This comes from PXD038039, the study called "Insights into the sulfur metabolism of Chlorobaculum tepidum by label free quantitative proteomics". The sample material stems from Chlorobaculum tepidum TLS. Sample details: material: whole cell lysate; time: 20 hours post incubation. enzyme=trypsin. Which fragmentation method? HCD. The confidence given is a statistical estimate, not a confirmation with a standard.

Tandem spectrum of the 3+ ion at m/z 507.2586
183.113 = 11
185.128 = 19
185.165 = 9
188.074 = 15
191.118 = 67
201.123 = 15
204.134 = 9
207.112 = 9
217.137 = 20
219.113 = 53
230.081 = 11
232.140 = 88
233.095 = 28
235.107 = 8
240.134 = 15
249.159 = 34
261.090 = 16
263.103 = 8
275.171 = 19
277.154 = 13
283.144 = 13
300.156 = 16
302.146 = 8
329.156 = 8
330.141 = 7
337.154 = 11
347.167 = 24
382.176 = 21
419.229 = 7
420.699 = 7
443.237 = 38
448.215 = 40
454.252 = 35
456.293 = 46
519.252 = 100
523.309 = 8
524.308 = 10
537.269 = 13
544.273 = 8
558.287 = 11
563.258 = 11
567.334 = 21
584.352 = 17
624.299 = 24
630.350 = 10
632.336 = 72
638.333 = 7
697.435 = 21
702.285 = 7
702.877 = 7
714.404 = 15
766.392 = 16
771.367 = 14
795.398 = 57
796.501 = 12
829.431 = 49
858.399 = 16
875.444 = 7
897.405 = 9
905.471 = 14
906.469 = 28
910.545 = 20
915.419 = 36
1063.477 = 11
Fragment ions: y4+ 456.293 | y5+ +Q 584.352 | y6+ +I 697.435 | y7+ +V 796.501 | y8+ +N 910.545 | y9++ +H 524.308 | y11++ +PD 630.350 | b2+ +ME 261.090 | a2+ 233.095
Top hit: MEPDHNVIQPLAR (confidence 0.90)
Monoisotopic mass: 1518.7613 Da
Mass error: -4.8 ppm
Backbone bonds with an ion: 7 of 12
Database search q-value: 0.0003
Protein: DUF4130 domain-containing protein (CT0182, Q8KFY8)
Residues: 144-156
Species: Chlorobaculum tepidum
Measured neutral mass: 1518.754 Da
Further peaks fit a co-eluting peptide: VGSFSFDAGK (2+), giving y2+ 204.134 | y3+ 275.171 | y5+ 537.269 | y6+ 624.299 | y7+ 771.367 | y8+ 858.399 | y9+ 915.419